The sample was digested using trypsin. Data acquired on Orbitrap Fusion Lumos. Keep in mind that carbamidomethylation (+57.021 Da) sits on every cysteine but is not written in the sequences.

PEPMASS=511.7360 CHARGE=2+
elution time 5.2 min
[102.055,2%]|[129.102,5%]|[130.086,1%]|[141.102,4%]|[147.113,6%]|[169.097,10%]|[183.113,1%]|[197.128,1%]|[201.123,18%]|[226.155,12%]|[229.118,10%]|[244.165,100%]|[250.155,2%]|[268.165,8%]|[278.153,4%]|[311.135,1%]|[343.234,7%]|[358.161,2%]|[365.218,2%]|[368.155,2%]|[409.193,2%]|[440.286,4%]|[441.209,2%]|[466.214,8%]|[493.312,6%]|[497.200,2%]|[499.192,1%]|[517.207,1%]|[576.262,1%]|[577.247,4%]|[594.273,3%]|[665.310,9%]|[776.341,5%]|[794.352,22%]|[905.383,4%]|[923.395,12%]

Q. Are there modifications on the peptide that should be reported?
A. Nope.

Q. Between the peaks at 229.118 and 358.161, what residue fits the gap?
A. Here the gap is 129.043, a match for glutamate (E) with its residue mass of 129.043.

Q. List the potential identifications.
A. VEEAQGMMK
Conf.: 99%
Lower-ranked matches: none found

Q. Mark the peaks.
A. 102.06 is immonium E, 129.10 is y1-18, 130.09 is y1-17, 147.11 is y1, 201.12 is a2, 229.12 is b2, 278.15 is y2, 358.16 is b3, 409.19 is y3, 466.21 is y4, 577.25 is y5-17, 594.27 is y5, 665.31 is y6, 776.34 is y7-18, 794.35 is y7, 905.38 is y8-18, 923.40 is y8